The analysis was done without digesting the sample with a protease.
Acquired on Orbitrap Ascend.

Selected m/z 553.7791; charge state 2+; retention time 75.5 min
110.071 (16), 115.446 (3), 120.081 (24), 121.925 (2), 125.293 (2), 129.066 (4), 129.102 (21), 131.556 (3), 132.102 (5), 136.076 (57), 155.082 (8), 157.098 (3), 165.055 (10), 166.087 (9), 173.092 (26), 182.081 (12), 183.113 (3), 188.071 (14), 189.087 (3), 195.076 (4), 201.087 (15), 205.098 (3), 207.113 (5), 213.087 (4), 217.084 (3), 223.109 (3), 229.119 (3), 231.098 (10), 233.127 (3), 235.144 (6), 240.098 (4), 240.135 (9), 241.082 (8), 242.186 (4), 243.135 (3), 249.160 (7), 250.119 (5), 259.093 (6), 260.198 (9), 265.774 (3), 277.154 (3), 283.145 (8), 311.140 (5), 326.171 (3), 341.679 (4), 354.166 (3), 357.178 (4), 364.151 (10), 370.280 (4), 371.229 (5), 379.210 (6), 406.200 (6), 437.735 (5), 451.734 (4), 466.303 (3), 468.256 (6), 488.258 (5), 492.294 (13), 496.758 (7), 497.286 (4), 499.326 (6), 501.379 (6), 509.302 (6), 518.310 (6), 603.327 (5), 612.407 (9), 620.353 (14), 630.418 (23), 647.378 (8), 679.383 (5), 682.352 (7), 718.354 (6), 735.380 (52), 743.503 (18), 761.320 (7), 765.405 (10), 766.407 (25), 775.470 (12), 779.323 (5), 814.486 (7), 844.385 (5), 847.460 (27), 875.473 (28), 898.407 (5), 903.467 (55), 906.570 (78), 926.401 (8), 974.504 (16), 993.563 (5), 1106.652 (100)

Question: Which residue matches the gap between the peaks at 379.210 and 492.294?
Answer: A difference of 113.084 is observed; it matches leucine or isoleucine (L/I), residue mass 113.084.

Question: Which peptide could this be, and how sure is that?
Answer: EEIDQLRGF, probability 0.99

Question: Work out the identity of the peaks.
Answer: 735.380 [y6+] | 120.081 [imm F] | 620.353 [y5+] | 492.294 [y4+] | 231.098 [a2+] | 166.087 [y1+] | 241.082 [b2-H2O+] | 718.354 [y6-NH3+] | 379.210 [y3+] | 259.093 [b2+] | 603.327 [y5-NH3+] | 223.109 [y2+] | 205.098 [y2-H2O+] | 354.166 [b3-H2O+]

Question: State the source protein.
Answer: TRIO and F-actin-binding protein (TRIOBP, Q9H2D6), residues 2253 to 2261.

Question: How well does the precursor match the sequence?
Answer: The computed m/z is 553.7775; the error is therefore +2.9 ppm.